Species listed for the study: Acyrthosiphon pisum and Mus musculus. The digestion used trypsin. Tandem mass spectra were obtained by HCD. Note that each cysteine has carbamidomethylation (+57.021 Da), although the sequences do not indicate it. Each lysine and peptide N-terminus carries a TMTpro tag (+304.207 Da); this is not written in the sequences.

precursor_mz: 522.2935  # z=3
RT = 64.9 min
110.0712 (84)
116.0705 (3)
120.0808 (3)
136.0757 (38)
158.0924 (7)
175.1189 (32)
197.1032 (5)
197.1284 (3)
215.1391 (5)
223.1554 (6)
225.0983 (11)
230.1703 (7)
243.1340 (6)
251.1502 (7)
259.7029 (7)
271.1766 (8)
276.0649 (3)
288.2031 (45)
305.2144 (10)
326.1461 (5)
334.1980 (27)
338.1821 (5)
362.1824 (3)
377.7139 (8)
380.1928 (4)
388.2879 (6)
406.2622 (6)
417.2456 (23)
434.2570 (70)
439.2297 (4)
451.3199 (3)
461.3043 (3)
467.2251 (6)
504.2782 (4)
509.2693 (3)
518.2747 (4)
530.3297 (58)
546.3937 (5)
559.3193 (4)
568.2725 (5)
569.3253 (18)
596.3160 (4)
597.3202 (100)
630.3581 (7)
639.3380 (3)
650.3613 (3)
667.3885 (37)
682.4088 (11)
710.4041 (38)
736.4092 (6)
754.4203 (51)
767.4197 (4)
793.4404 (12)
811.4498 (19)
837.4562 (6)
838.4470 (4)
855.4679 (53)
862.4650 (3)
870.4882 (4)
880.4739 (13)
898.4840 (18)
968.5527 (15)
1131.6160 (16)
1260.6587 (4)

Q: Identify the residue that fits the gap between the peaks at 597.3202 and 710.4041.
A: Subtraction gives 113.0839, which matches the residue mass of leucine or isoleucine (L/I) (113.0841).

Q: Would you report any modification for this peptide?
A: No.

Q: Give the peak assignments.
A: 175.1189 -> y1, 288.2031 -> y2, 417.2456 -> y3, 530.3297 -> y4, 667.3885 -> y5, 334.1980 -> y5 2+, 754.4203 -> y6, 377.7139 -> y6 2+, 855.4679 -> y7, 968.5527 -> y8, 1131.6160 -> y9, 434.2570 -> b1, 597.3202 -> b2, 710.4041 -> b3, 811.4498 -> b4, 898.4840 -> b5, 518.2747 -> b6 2+, 639.3380 -> b8 2+, 158.0924 -> y1-NH3, 271.1766 -> y2-NH3, 650.3613 -> y5-NH3, 736.4092 -> y6-H2O, 837.4562 -> y7-H2O, 838.4470 -> y7-NH3, 793.4404 -> b4-H2O, 880.4739 -> b5-H2O, 509.2693 -> b6-H2O 2+, 406.2622 -> a1, 569.3253 -> a2, 682.4088 -> a3, 870.4882 -> a5, 197.1032 -> internal SH-CO, 197.1284 -> internal LT-H2O, 215.1391 -> internal LT, 223.1554 -> internal HL-CO, 225.0983 -> internal SH, 243.1340 -> internal LE, 251.1502 -> internal HL, 326.1461 -> internal TSH, 338.1821 -> internal SHL, 362.1824 -> internal HLE-H2O, 380.1928 -> internal HLE, 439.2297 -> internal LTSH, 467.2251 -> internal SHLE, 110.0712 -> H immonium, 136.0757 -> Y immonium, 305.2144 -> cleaved tag

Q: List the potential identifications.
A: EYLTSHLEIR
Confidence in the match: 99%

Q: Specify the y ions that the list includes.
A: y1, y2, y3, y4, y5, y6, y7, y8 and y9.